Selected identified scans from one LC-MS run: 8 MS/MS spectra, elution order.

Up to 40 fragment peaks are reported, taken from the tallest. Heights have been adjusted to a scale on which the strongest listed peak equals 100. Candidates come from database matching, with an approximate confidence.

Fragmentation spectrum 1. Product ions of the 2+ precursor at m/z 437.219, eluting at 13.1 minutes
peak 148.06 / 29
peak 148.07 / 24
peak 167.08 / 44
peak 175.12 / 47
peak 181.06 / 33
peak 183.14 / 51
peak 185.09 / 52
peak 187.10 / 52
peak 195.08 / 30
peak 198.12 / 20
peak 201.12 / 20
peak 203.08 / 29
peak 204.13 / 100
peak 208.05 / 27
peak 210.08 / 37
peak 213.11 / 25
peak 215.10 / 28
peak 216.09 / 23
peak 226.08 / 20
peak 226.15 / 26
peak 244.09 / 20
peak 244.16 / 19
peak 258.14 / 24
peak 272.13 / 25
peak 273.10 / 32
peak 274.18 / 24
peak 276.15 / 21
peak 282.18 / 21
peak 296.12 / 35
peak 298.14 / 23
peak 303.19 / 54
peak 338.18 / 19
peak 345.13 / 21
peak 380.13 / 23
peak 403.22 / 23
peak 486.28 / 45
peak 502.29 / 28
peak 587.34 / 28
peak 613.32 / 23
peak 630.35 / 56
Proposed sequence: NEQVEVR
Posterior probability: 0.95
Calculated monoisotopic mass: 872.4352 Da
Annotation: [(630.35, "y5"), (175.12, "y1"), (502.29, "y4"), (274.18, "y2"), (403.22, "y3"), (613.32, "y5-NH3"), (216.09, "a2"), (226.08, "b2-H2O"), (244.09, "b2")]

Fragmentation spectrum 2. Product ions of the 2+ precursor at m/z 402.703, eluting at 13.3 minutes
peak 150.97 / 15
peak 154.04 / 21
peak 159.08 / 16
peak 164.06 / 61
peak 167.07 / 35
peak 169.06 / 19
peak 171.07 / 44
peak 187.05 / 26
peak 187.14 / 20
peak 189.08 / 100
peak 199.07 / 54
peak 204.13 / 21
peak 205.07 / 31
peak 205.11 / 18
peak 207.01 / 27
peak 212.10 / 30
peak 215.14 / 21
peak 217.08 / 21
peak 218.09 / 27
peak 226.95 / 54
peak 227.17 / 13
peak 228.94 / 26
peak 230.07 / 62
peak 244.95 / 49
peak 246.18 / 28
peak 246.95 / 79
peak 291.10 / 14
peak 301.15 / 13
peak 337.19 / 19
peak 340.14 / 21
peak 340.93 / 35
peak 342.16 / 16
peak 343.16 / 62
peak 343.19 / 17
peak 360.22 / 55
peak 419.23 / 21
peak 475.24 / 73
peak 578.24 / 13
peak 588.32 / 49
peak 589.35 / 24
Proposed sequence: SEIDNVK
Posterior probability: 0.90
Calculated monoisotopic mass: 803.4025 Da
Annotation: [(189.08, "a2"), (475.24, "y4"), (343.16, "IDN internal"), (360.22, "y3"), (199.07, "b2-H2O"), (588.32, "y5"), (246.18, "y2"), (217.08, "b2"), (343.19, "y3-NH3")]

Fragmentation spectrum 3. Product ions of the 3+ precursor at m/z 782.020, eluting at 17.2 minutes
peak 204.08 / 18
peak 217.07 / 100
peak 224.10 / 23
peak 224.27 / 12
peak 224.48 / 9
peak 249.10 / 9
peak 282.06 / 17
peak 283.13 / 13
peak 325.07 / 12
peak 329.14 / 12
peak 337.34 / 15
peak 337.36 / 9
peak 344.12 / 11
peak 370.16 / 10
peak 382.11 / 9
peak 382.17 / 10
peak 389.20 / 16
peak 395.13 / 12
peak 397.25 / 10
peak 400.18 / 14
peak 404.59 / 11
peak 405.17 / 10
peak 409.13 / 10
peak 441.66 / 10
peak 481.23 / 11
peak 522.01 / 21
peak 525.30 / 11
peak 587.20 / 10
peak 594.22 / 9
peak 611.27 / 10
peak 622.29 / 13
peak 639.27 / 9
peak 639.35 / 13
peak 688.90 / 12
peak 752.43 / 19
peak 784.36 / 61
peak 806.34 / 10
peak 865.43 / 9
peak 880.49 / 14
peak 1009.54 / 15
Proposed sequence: TDNPAEC[+57.0215]YANAQEQLNQHIK
Posterior probability: 0.90
Calculated monoisotopic mass: 2343.0550 Da
Annotation: [(217.07, "b2"), (752.43, "y6"), (1009.54, "y8"), (880.49, "y7"), (639.35, "y5"), (395.13, "C[+57.0215]YA internal"), (525.30, "y4"), (397.25, "y3")]

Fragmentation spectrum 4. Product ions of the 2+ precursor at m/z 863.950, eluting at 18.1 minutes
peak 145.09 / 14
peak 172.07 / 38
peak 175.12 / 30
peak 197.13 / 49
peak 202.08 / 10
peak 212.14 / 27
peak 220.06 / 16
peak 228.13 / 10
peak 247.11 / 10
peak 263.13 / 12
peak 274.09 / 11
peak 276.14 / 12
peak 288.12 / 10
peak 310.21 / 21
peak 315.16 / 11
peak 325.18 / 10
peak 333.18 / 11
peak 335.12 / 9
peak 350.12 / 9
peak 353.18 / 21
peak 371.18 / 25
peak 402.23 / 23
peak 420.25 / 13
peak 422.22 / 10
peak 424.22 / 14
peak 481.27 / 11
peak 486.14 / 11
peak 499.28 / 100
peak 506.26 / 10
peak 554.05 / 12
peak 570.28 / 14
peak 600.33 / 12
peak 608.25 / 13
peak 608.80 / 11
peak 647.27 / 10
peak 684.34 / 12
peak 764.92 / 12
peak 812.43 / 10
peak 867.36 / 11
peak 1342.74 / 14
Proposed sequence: IPVLNM[+15.9949]QDSLTPPSAK
Posterior probability: 0.90
Calculated monoisotopic mass: 1725.8971 Da
Annotation: [(499.28, "y5"), (402.23, "y4"), (353.18, "PPSA internal"), (310.21, "b3"), (600.33, "y6"), (481.27, "y5-H2O"), (812.43, "b7")]

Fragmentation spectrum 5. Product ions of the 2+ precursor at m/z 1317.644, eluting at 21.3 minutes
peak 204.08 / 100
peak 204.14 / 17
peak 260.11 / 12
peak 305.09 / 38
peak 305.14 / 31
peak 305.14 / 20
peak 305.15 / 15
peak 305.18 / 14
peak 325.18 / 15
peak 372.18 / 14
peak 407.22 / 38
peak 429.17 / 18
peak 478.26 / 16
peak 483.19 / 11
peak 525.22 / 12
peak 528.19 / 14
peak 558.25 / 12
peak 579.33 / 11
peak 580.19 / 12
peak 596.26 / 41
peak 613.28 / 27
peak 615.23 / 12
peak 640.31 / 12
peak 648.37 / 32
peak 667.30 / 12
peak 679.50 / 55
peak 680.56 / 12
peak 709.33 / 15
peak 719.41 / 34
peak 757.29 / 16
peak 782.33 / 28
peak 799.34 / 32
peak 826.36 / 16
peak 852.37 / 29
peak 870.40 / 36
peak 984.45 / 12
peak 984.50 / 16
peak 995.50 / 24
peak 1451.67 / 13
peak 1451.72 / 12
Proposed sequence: AIANNEADAISLDGGQVFEAGLAPYK
Posterior probability: 0.90
Calculated monoisotopic mass: 2633.2973 Da
Annotation: [(596.26, "b6-NH3"), (407.22, "y3"), (870.40, "b9"), (719.41, "y7"), (648.37, "y6"), (799.34, "b8"), (852.37, "b9-H2O"), (782.33, "b8-NH3"), (613.28, "b6"), (995.50, "y9"), (429.17, "ANNE internal"), (478.26, "y4"), (667.30, "b7-NH3"), (1451.72, "y14")]

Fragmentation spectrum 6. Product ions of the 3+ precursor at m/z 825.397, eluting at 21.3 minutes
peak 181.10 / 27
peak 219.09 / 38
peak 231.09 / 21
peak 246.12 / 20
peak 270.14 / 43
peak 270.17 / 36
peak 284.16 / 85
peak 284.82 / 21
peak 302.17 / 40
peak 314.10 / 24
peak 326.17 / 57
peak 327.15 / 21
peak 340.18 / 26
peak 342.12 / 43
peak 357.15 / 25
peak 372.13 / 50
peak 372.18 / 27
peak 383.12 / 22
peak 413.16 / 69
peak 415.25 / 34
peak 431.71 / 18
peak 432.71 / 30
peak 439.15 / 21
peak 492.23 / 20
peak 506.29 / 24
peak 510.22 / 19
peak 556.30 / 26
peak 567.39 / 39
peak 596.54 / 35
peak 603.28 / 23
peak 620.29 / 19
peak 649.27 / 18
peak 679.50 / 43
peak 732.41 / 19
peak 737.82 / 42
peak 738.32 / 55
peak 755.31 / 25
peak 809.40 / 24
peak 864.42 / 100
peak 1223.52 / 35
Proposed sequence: TSILPEDAPLDVTEEPFQTSER
Posterior probability: 0.90
Calculated monoisotopic mass: 2473.1860 Da
Annotation: [(864.42, "y7"), (284.16, "b3-H2O"), (413.16, "PEDA internal"), (326.17, "PLD internal"), (342.12, "PED internal"), (302.17, "b3"), (1223.52, "y10"), (415.25, "b4"), (432.71, "y7++"), (340.18, "LPE internal"), (809.40, "b8-H2O"), (603.28, "y5-NH3"), (492.23, "y4"), (620.29, "y5")]

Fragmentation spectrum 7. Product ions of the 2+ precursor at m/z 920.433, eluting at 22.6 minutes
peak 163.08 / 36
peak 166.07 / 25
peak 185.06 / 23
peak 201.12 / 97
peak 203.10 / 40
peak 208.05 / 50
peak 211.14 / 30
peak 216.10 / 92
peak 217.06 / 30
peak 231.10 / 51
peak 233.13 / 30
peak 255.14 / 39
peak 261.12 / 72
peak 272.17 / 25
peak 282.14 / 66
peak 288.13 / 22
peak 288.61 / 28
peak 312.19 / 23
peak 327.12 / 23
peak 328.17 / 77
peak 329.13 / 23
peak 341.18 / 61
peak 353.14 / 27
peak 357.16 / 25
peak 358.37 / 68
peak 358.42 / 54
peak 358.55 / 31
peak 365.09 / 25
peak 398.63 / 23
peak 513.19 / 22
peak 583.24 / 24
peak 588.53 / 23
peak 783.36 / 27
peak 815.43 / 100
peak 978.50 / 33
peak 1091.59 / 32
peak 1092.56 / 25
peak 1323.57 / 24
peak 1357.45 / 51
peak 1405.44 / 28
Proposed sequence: GC[+57.0215]M[+15.9949]LDGVLYPFGEIPR
Posterior probability: 0.90
Calculated monoisotopic mass: 1838.8695 Da
Annotation: [(815.43, "y7"), (255.14, "y2-NH3"), (978.50, "y8"), (1091.59, "y9"), (272.17, "y2"), (365.09, "b3")]

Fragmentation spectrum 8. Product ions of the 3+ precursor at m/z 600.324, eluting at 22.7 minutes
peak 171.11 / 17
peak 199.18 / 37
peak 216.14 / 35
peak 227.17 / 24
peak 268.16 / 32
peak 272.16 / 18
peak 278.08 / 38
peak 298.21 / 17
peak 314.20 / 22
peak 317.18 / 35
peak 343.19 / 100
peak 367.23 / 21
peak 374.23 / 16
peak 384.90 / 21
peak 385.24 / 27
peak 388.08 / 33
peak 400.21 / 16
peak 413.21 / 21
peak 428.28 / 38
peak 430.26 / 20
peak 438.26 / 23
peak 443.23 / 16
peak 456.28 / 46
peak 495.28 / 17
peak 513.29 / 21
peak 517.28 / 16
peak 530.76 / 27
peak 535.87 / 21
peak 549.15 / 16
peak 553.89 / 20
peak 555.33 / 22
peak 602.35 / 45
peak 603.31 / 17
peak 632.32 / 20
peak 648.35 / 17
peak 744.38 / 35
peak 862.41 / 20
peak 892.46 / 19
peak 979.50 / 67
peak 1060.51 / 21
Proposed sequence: GIISALLAPTETEENIK
Posterior probability: 0.90
Calculated monoisotopic mass: 1797.9724 Da
Annotation: [(530.76, "y9++"), (1060.51, "y9"), (632.32, "y5"), (862.41, "y7")]

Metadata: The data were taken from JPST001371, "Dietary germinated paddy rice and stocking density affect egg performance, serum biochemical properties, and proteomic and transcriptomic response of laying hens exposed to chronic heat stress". Source species: Gallus gallus. Laying hens under chronic cyclic heat stress were raised at low or high stocking density and fed diets with 0, 74 or 148 g/kg germinated paddy rice in a 2 × 3 factorial design. Serum was sampled at 0, 7 and 14 weeks and analysed by shotgun proteomics to find proteins responding to density and diet. Sample conditions: strain: Hy-line Brown; material: serum; heat stress: chronic cyclic 27-35 °C; method: nanoLC-MS/MS Q-TOF positive mode. Digestion protease: trypsin.